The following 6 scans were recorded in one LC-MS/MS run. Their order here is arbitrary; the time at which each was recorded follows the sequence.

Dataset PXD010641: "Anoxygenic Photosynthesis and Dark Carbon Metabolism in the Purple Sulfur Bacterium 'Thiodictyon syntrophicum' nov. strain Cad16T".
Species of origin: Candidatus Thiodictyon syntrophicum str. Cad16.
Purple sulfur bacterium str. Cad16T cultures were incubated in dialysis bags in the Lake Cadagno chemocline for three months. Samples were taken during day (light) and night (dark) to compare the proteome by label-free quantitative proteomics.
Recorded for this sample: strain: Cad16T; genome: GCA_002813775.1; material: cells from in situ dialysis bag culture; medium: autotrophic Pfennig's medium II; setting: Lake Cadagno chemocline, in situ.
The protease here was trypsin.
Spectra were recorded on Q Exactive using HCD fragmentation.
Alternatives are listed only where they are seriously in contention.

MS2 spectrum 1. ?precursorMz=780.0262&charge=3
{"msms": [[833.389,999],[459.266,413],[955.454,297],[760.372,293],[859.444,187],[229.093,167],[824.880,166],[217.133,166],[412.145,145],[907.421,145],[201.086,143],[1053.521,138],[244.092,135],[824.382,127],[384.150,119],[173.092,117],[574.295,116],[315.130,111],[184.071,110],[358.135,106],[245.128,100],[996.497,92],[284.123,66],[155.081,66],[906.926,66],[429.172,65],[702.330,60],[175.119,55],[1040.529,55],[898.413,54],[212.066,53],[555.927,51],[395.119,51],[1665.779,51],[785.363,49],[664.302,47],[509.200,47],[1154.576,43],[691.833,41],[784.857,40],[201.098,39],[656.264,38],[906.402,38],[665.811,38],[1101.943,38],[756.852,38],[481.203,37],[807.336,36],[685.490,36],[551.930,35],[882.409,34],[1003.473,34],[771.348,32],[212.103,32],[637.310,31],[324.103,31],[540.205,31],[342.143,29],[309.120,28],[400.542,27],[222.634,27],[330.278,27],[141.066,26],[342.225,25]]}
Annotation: 175.119: y1 +R | 459.266: y4 +GNL | 574.295: y5 +D | 760.372: y6 +W | 859.444: y7 +V | 996.497: y8 +H | 1053.521: y9 +G | 1154.576: y10 +T | 691.833: y12^2 +NN | 784.857: y14^2 +GE | 1665.779: y15 +P | 833.389: y15^2 | 906.926: y16^2 +F | 955.454: y17^2 +P | 201.086: b2 +AE | 315.130: b3 +N | 429.172: b4 +N | 824.382: y15-18^2 | 824.880: y15-17^2 | 898.413: y16-17^2 | 1003.473: y18-18^2 | 412.145: b4-17 | 509.200: b5-17 | 656.264: b6-17 | 173.092: a2 | 155.081: internal-PG | 201.098: internal-NN-28 | 212.103: internal-NP | 217.133: internal-PF-28 | 229.093: internal-NN | 244.092: internal-EN | 245.128: internal-PF | 284.123: internal-PGE | 358.135: internal-ENN | 785.363: y14^2 13C
Proposed peptide: AENNPFPGENNTGHVWDGNLR
Reliability: near certain, 99%
Elution time: 55.7 minutes

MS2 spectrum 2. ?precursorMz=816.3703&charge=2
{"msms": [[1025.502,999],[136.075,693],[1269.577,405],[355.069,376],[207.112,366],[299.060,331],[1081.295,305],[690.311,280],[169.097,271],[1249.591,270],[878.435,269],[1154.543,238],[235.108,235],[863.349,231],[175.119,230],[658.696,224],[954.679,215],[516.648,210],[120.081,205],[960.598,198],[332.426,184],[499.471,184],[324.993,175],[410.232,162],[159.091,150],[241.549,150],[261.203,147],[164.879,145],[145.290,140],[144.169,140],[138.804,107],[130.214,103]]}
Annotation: 175.119: y1 +R | 878.435: y7 | 1025.502: y8 +F | 1154.543: y9 +E | 1269.577: y10 +D | 235.108: b2 +YA | 690.311: y11-18^2 | 207.112: a2 | 120.081: imm F | 136.075: imm Y
Proposed peptide: YAQDEFQEDFALR
Reliability: near certain, 99%
Elution time: 68.0 minutes

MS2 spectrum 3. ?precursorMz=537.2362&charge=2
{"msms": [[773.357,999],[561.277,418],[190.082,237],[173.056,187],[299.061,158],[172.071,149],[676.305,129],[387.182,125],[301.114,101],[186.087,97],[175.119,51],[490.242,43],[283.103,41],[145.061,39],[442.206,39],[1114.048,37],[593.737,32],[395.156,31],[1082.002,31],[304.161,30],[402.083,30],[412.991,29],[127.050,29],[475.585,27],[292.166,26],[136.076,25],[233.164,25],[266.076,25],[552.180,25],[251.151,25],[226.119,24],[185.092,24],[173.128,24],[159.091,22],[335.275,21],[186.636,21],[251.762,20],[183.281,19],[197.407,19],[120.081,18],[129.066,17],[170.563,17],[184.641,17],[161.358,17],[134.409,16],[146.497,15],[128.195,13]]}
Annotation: 175.119: y1 +R | 304.161: y2 +E | 490.242: y3 +W | 561.277: y4 +A | 676.305: y5 +D | 773.357: y6 +P | 387.182: y6^2 | 173.056: b2 +DG | 301.114: b3 +Q | 442.206: y7-18^2 | 283.103: b3-18 | 145.061: a2 | 186.087: internal-GQ | 226.119: internal-QP | 159.091: imm W
Proposed peptide: DGQPDAWER
Reliability: near certain, 99%
Elution time: 30.3 minutes

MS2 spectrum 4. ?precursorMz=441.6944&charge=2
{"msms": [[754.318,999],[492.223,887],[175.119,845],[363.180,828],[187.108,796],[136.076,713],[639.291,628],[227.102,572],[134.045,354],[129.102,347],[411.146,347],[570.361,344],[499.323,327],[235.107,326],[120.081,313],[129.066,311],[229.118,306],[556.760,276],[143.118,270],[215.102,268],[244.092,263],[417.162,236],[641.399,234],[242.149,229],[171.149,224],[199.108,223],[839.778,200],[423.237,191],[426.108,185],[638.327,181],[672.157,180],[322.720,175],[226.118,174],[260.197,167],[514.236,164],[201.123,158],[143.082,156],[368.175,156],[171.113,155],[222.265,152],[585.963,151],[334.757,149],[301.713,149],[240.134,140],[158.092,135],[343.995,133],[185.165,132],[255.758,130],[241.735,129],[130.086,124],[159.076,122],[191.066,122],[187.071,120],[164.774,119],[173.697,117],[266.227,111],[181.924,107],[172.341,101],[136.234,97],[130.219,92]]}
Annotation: 175.119: y1 +R | 363.180: y3 +GM | 492.223: y4 +E | 639.291: y5 +F | 754.318: y6 +D | 129.066: b2 +GA | 244.092: b3 +D | 158.092: y1-17 | 120.081: imm F
Proposed peptide: GADFEGMR
Reliability: near certain, 99%
Elution time: 28.5 minutes

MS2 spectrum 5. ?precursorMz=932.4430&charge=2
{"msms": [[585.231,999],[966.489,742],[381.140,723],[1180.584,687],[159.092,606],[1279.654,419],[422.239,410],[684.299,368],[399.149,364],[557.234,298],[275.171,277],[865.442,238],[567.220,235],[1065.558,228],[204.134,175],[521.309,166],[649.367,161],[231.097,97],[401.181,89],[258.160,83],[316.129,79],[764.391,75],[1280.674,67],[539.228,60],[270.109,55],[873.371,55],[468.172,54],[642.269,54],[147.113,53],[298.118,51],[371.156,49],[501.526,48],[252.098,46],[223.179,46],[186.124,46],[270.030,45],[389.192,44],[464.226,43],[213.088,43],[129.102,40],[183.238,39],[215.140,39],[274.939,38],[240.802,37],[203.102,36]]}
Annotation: 147.113: y1 +K | 204.134: y2 +G | 275.171: y3 +A | 422.239: y4 +F | 521.309: y5 +V | 649.367: y6 +Q | 764.391: y7 +D | 865.442: y8 +T | 966.489: y9 +T | 1065.558: y10 +V | 1180.584: y11 +D | 1279.654: y12 +V | 270.109: b3 +[Gln->pyro-Glu]-QGT | 399.149: b4 +E | 585.231: b5 +W | 684.299: b6 +V | 129.102: y1-18 | 186.124: y2-18 | 252.098: b3-18 | 381.140: b4-18 | 567.220: b5-18 | 371.156: a4 | 557.234: a5 | 203.102: internal-TT | 213.088: internal-TE-18 | 231.097: internal-TE | 298.118: internal-EW-18 | 316.129: internal-EW | 401.181: internal-WVD | 159.092: imm W
Proposed peptide: [Gln->pyro-Glu]-QGTEWVDVTTDQVFAGK
Reliability: near certain, 99%
Elution time: 93.5 minutes

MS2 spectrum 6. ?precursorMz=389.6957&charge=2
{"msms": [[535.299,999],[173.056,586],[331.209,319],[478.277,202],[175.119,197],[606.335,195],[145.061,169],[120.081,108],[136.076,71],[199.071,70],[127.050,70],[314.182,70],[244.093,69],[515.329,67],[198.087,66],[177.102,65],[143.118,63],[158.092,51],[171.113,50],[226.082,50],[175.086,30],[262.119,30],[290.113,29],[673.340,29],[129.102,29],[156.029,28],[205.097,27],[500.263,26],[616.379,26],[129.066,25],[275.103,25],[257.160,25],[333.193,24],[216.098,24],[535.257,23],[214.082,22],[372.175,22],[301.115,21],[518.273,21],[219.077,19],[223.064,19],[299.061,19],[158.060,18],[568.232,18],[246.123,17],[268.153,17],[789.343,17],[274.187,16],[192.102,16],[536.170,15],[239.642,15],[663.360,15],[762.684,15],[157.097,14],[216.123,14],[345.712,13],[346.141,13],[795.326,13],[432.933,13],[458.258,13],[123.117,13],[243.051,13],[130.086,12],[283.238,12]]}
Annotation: 175.119: y1 +R | 274.187: y2 +V | 331.209: y3 +G | 478.277: y4 +F | 239.642: y4^2 | 535.299: y5 +G | 268.153: y5^2 | 606.335: y6 +A | 663.360: y7 +G | 173.056: b2 +DG | 244.093: b3 +A | 301.115: b4 +G | 158.092: y1-17 | 257.160: y2-17 | 314.182: y3-17 | 518.273: y5-17 | 226.082: b3-18 | 145.061: a2 | 216.098: a3 | 129.066: internal-GA | 129.102: internal-GV-28 | 157.097: internal-GV | 177.102: internal-GF-28 | 205.097: internal-GF | 262.119: internal-GFG | 120.081: imm F
Proposed peptide: DGAGFGVR
Reliability: near certain, 99%
Elution time: 27.6 minutes